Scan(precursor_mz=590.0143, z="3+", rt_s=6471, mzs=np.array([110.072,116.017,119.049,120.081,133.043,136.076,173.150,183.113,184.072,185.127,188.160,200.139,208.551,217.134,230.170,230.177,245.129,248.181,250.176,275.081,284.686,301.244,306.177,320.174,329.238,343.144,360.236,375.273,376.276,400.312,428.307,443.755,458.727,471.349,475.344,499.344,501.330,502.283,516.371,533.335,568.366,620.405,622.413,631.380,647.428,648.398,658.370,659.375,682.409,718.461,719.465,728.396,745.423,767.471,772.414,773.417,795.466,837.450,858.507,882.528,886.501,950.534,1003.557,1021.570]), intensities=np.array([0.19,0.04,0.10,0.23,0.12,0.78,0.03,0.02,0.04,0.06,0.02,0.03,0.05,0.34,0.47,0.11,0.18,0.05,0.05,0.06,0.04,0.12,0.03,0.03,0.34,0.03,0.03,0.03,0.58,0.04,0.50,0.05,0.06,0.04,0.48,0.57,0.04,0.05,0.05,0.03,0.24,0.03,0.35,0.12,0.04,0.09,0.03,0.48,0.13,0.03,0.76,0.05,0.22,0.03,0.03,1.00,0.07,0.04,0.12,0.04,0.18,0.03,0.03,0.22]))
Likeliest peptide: [+229.1629]-VVAC[+57.0215]NLYPFVK[+229.1629], probability 99%
Modified residues: a TMT 6/10/11-plex tag on the N-terminus, carbamidomethylation on C4 and a TMT 6/10/11-plex tag on K11 | Elemental formula: C78[13C]8H136N16[15N]2O19S | Calculated mass: 1767.0159 Da | Cleavages seen: 10 of 10 | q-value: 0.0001 | Source protein: Bifunctional purine biosynthesis protein ATIC (ATIC, P31939) | Residues: 98-108 | Neutral mass: 1767.021 Da | Residues whose order the peaks leave open: none
Fragment assignments:
ion	m/z
y1	376.276
y2	475.344
y3	622.413
y4	719.465
y4++	360.236
y5	882.528
b1	329.238
b2	428.307
b3	499.344
b4	659.375
b5	773.417
b6	886.501
a1	301.244
a2	400.312
a3	471.349
a4	631.380
a5	745.423
a6	858.507
internal PF-CO	217.134
internal PF	245.129
internal C[+57.0215]N	275.081
imm F	120.081
imm C(cam)	133.043
imm Y	136.076
intact tag	230.170

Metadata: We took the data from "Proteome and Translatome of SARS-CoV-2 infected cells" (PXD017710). This one is from Homo sapiens. Digestion was done with trypsin. Fragmentation was carried out by HCD, with Q Exactive HF as the instrument.